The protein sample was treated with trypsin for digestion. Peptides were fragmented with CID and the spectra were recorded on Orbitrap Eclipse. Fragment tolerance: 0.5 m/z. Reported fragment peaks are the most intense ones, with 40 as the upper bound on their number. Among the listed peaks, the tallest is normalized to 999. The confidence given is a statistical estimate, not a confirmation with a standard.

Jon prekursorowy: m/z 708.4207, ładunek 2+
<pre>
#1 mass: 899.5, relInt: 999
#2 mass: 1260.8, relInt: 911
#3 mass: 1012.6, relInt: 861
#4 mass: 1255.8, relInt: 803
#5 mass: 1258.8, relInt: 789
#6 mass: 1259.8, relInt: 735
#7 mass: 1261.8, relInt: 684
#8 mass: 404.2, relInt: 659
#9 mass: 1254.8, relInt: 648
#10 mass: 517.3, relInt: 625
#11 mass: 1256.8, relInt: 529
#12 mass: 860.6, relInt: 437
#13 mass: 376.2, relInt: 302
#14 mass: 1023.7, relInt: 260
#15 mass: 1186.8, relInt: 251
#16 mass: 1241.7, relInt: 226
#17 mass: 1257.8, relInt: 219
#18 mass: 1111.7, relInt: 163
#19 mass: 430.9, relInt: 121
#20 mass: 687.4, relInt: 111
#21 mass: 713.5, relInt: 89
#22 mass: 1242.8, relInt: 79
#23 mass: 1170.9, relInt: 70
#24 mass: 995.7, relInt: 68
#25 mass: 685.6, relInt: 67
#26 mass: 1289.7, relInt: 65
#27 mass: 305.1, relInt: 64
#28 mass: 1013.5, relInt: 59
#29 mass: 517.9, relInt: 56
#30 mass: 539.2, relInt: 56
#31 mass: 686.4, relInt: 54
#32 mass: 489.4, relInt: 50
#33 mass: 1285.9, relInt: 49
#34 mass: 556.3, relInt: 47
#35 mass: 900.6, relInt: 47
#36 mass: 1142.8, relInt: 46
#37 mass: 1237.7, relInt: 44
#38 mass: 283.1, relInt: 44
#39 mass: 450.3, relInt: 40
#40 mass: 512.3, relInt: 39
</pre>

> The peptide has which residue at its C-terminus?
Arginine (R)

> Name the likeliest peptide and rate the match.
{"(+304.21)-VLPVFYFAR": "99%"}

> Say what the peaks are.
y(7) 899.5; y(8) 1012.6; b(1) 404.2; b(2) 517.3; b(5) 860.6; a(1) 376.2; b(6) 1023.7; b(8) 1241.7; b(4) 713.5; b(8) iso1 1242.8; b(7) 1170.9; a(4) 685.6; y(8) iso1 1013.5; y(4)-NH3 539.2; a(2) 489.4; y(4) 556.3; y(7) iso1 900.6; a(7) 1142.8; y(7) 2+ 450.3

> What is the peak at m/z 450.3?
m/z 450.3 represents y(7) 2+, namely the last 7 residues (PVFYFAR), charge 2+.